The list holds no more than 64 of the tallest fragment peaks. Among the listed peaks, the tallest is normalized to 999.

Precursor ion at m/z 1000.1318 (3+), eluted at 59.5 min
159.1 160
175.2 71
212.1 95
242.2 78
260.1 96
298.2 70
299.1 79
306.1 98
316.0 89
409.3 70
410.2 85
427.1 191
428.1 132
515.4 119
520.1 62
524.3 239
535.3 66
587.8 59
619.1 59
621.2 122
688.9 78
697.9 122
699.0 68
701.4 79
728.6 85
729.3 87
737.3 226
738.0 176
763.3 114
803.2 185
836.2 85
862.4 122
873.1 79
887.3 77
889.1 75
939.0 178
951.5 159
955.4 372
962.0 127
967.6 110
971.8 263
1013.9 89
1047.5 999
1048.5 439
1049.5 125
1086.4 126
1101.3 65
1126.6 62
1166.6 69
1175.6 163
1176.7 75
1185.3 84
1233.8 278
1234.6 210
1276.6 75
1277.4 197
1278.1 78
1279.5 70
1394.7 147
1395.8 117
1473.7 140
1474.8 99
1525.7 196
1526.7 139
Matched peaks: y1 (175.2), b3-H2O (242.2), b3 (260.1), y2 (306.1), y9^2+ (524.3), b10^2+ (535.3), y5 (621.2), b13^2+ (697.9), y13-H2O^2+ (728.6), y13^2+ (737.3), b14^2+ (763.3), y14^2+ or b15-H2O^2+ (803.2), b9-NH3 (955.4), b18-H2O^2+ (967.6), y18^2+ (1013.9), y9 (1047.5), y9 isotope (1048.5), b11 (1166.6), y10 (1175.6), y10 isotope (1176.7), y21^2+ (1185.3), y22^2+ (1233.8), y23^2+ (1277.4), b12 (1279.5), b13 (1394.7), b13 isotope (1395.8), y13 (1473.7), y13 isotope (1474.8), b14 (1525.7), b14 isotope (1526.7)
First choice: TGTWSPERGPPIDMPNSQPNSQSVEMR
Est. probability: 99%
Not ruled out: n/a
Mods: none
Formula: C125H196N38O44S2
Precursor mass error: +0.9 ppm
Matched intensity: 59%
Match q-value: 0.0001
Residues whose order the peaks leave open: T1-T3, E7-G9, P15-S17, P19-Q22, S23-E25

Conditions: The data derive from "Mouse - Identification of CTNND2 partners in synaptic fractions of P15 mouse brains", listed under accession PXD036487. Sample: Mus musculus. Experimental condition: strain: Swiss; material: brain synaptic membrane fraction; time: postnatal day 15. Protein cleavage by trypsin. Recorded with HCD fragmentation (instrument: Orbitrap Fusion). Fragment m/z values are accurate only to about 0.5.